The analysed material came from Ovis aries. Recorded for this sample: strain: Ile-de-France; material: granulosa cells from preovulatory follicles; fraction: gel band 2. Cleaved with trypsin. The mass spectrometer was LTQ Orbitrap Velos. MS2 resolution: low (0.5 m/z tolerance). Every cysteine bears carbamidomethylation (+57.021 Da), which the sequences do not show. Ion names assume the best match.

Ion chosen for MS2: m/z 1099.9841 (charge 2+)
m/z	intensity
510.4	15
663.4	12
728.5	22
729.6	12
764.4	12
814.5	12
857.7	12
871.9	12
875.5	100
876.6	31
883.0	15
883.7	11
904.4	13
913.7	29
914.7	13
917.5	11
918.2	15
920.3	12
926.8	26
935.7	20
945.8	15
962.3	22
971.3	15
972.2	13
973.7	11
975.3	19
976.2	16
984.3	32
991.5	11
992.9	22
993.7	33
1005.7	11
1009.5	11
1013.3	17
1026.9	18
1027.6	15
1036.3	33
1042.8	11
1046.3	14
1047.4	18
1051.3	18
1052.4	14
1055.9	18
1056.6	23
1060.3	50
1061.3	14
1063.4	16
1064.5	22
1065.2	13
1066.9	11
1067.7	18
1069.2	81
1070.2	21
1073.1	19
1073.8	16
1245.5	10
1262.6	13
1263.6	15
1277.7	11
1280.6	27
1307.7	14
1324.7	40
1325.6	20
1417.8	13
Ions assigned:
510.4: y4
728.5: y6 +AF
875.5: y7 +F
1417.8: y12
935.7: y16^2
1324.7: b12
663.4: b6-H2O
764.4: b7-H2O
729.6: y6 13C
876.6: y7 13C
1325.6: b12 13C
Putative peptide: VDDHTLTSSNTDFAFSLYK and a potassium ion in place of a proton (+37.956 Da), position not fixed by the fragments [good]
Protein: Serpin domain-containing protein (JEQ12_008022, A0A835ZPL0)
Organism: Ovis aries